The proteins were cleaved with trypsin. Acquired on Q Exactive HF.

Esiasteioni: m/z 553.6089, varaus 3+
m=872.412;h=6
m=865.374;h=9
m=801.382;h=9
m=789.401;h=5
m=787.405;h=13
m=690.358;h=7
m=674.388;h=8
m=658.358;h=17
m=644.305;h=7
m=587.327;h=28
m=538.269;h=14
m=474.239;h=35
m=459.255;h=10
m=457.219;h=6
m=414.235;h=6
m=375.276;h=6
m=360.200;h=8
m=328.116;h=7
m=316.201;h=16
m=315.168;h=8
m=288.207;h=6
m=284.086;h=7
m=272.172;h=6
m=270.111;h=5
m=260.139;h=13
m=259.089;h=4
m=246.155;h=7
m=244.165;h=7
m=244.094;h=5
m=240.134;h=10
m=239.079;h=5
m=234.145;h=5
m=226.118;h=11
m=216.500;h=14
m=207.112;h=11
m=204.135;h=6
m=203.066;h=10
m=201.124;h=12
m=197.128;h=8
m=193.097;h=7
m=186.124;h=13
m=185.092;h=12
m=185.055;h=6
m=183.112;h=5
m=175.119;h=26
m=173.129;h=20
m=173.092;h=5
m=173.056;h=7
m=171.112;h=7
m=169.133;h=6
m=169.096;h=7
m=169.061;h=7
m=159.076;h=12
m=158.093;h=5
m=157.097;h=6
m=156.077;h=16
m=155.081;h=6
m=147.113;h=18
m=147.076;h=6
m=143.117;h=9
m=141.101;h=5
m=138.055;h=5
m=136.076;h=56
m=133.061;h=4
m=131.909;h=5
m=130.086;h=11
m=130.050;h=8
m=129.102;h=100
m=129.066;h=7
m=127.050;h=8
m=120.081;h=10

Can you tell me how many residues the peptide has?
It has 16 residues.

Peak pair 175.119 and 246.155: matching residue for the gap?
Gap 71.036: alanine (A), residue mass 71.037.

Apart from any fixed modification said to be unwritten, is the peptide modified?
No modifications to list.

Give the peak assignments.
175.119 [y1 +R], 246.155 [y2 +A], 360.200 [y3 +N], 474.239 [y4 +N], 587.327 [y5 +I], 658.358 [y6 +A], 787.405 [y7 +E], 186.124 [b2 +GK], 315.168 [b3 +E], 414.235 [b4 +V], 872.412 [b9], 158.093 [y1-NH3], 457.219 [y4-NH3], 169.096 [b2-NH3]

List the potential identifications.
GKEVNATGDEAINNAR, 99%

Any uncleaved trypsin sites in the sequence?
Cleavage did not occur after K2; the total is 1.

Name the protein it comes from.
Calcofluor white hypersensitive protein (Aud_003276, A0A8E0QM20, Aspergillus udagawae), residues 61 to 76; it is shared, with other genes numbering 4.

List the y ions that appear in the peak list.
y1, y2, y3, y4, y5, y6 and y7.